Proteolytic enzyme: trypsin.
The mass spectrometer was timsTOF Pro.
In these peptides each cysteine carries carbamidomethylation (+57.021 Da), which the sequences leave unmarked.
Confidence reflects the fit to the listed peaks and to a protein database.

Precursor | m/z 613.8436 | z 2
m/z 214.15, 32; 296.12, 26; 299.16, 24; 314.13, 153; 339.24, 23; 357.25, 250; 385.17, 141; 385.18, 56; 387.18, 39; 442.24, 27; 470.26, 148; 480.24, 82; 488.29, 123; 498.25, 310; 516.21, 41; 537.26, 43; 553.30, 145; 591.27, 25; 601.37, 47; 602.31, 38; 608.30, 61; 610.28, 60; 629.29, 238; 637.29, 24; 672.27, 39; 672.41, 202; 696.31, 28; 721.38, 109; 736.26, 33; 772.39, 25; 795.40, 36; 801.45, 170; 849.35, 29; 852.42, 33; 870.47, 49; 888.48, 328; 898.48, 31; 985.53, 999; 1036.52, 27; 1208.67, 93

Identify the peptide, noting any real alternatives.
QLPSEALMPLK
Confidence in the match: 99%
Other possibilities: -

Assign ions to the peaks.
214.15 -> a(2) | 339.24 -> y(3)-H2O | 357.25 -> y(3) | 488.29 -> y(4) | 498.25 -> int PSEAL | 537.26 -> b(5)-H2O | 601.37 -> y(5) | 608.30 -> b(6)-H2O | 629.29 -> int PSEALM | 672.41 -> y(6) | 721.38 -> b(7)-H2O | 801.45 -> y(7) | 852.42 -> b(8)-H2O | 870.47 -> y(8)-H2O | 888.48 -> y(8) | 985.53 -> y(9)

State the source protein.
Insulin-like growth factor-binding protein complex acid labile subunit (LOC110538281, A0A8C7R9X2, Oncorhynchus mykiss), residues 465 to 475; number of other genes with the same peptide: 4.